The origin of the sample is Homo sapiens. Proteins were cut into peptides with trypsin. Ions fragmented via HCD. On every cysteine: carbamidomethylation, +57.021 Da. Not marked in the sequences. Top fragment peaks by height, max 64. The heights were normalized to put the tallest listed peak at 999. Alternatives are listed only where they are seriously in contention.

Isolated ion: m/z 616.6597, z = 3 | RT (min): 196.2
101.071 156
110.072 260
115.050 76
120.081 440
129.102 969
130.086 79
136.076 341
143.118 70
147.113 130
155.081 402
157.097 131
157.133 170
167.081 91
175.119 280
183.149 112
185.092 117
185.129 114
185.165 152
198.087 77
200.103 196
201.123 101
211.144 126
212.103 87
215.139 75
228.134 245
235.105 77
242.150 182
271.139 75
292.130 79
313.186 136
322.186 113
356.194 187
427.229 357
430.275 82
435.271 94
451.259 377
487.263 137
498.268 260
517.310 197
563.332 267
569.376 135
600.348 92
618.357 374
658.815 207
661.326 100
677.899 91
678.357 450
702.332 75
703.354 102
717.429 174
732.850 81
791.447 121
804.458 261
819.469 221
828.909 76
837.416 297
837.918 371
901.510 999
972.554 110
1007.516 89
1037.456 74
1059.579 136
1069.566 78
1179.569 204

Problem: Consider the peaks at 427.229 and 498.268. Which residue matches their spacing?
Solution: They sit 71.039 apart, and that matches alanine (A) (residue mass 71.037).

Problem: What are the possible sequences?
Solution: [+43.0058]-ALQAAYGASAPSVTSAALR - almost certain, 99%

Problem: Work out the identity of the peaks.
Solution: 101.071: imm(Q), 115.050: b1, 136.076: imm(Y), 175.119: y1, 228.134: b2, 271.139: internal-QAA, 292.130: internal-AYG, 313.186: internal-LQA, 356.194: b3, 427.229: b4, 430.275: y4, 451.259: y9++, 498.268: b5, 517.310: y5, 600.348: y6-H2O, 618.357: y6, 661.326: b6, 717.429: y7, 804.458: y8, 901.510: y9, 972.554: y10, 1059.579: y11